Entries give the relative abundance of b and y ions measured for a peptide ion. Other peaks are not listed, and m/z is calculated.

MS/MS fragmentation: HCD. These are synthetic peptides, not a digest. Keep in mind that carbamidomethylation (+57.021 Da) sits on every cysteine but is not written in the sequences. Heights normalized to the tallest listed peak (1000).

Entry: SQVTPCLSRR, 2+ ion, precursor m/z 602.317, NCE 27
> 175.12/818 <y1>
> 216.10/1000 <b2>
> 315.17/463 <b3>
> 394.71/481 <y6++>
> 416.21/384 <b4>
> 445.24/302 <y7++>
> 494.77/255 <y8++>
> 558.80/97 <y9++>
> 788.42/513 <y6>
> 988.54/111 <y8>
> 1029.51/323 <b9>

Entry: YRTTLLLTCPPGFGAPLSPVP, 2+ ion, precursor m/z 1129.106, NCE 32
> 116.07/349 <y1>
> 215.14/104 <y2>
> 312.19/661 <y3>
> 399.22/362 <y4>
> 609.36/467 <y6>
> 635.35/112 <b5>
> 748.44/285 <b6>
> 824.93/248 <b15++>
> 861.52/293 <b7>
> 873.46/86 <b16++>
> 962.57/335 <b8>
> 973.51/120 <b18++>
> 1122.60/1000 <b9>
> 1135.61/515 <y12>
> 1648.85/561 <b15>

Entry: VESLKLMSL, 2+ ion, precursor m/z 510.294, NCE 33
> 132.10/873 <y1>
> 219.13/691 <y2>
> 229.12/1000 <b2>
> 316.15/128 <b3>
> 591.35/279 <y5>
> 670.41/199 <b6>
> 791.47/923 <y7>
> 801.45/118 <b7>
> 920.51/310 <y8>